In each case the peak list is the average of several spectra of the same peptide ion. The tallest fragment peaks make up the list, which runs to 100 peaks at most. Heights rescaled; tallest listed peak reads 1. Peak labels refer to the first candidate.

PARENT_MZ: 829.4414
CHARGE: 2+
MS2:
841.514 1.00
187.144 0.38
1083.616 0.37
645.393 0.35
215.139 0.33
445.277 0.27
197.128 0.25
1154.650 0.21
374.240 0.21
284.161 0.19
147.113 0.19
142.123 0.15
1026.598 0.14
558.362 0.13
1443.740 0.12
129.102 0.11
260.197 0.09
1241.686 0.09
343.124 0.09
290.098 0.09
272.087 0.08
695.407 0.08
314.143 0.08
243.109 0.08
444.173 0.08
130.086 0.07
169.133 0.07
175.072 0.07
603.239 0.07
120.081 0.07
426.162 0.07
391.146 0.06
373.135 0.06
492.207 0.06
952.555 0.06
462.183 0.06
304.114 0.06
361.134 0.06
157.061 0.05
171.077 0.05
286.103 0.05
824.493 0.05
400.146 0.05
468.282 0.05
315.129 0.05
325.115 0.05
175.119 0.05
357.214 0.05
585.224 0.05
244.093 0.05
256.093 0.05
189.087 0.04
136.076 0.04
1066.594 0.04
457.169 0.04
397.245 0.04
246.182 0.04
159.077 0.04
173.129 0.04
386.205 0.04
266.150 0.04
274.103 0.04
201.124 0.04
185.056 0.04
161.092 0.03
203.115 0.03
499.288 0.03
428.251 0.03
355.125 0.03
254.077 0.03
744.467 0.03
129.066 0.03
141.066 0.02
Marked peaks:
147.113,y(1)+ +K
260.197,y(2)+ +L
374.240,y(3)+ +N
445.277,y(4)+ +A
558.362,y(5)+ +L
645.393,y(6)+ +S
744.467,y(7)+ +V
841.514,y(8)+ +P
1026.598,y(10)+ +GQ
1083.616,y(11)+ +G
1154.650,y(12)+ +A
1241.686,y(13)+ +S
1443.740,y(15)+ +SN[Deamidated]
215.139,b(2)+ +IT
129.102,y(1)-H2O+
130.086,y(1)-NH3+
357.214,y(3)-NH3+
428.251,y(4)-NH3+
824.493,y(8)-NH3+
952.555,y(9)-NH3+
1066.594,y(11)-NH3+
197.128,b(2)-H2O+
284.161,b(3)-H2O+
187.144,a(2)+
129.066,int AG
141.066,int SA-H2O
159.077,int SA
161.092,int TS-CO
171.077,int TS-H2O
173.129,int SL-CO
189.087,int TS
201.124,int SL
243.109,int GGQ
256.093,int N[Deamidated]SA-H2O
272.087,int SN[Deamidated]S-H2O
274.103,int N[Deamidated]SA
286.103,int TSN[Deamidated]-H2O
290.098,int SN[Deamidated]S
304.114,int TSN[Deamidated]
314.143,int AGGQ
361.134,int SN[Deamidated]SA
386.205,int SLAN
391.146,int TSN[Deamidated]S
397.245,int PVSL
468.282,int PVSLA
Interpretation: ITSN[Deamidated]SAGGQPVSLANLK
P(correct): 0.99
Modifications: deamidation on N4
Intensity explained: 79%
Source protein: Tryptophanase (tnaA, P0A853)
Species: Escherichia coli
Order not fixed by the main ion series: I1-T2, S3-N4, G8-Q9

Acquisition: The sample was prepared from Escherichia coli. Tandem mass spectra were obtained by HCD.